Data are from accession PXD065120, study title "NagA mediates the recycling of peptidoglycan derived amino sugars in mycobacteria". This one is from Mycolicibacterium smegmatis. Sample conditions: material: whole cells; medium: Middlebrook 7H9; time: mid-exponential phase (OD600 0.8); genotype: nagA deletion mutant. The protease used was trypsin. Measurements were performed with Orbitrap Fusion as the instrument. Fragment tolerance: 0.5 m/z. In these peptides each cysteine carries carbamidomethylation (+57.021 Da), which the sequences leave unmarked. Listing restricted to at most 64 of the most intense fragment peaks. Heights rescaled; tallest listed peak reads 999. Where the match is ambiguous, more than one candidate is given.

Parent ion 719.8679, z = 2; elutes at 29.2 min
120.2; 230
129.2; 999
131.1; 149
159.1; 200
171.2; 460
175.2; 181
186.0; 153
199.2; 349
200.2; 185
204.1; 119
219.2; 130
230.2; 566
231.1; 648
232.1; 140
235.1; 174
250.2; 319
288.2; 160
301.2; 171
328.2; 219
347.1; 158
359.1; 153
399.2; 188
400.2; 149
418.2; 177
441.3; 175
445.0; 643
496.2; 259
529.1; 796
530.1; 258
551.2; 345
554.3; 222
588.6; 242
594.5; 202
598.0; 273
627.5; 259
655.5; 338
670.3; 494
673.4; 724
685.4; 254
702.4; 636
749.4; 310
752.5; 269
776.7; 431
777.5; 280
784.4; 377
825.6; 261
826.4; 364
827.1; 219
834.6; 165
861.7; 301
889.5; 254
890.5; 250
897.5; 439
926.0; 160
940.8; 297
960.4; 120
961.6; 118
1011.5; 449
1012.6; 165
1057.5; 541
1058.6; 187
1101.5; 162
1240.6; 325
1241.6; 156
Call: VVTQNIDDLHER - confident
Chemical formula: C60H99N19O22; Theoretical neutral mass: 1437.7212 Da; Precursor mass error: +0.0 ppm; Bonds covered: 8 of 11; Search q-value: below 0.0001; Protein match: NAD-dependent protein deacylase Sir2 (sir2, A0R2N3); Residues: 83-94; Taxon: Mycolicibacterium smegmatis; Observed mass: 1437.721 Da
Fragment matches: a2 = 171.2, y1 = 175.2, b2 = 199.2, y3 = 441.3, y4 = 554.3, a6 = 627.5, b6 = 655.5, y11(2+) = 670.3, b7-H2O = 752.5, y6 = 784.4, y7 = 897.5, y8 = 1011.5, y8 13C = 1012.6, y10 = 1240.6, y10 13C = 1241.6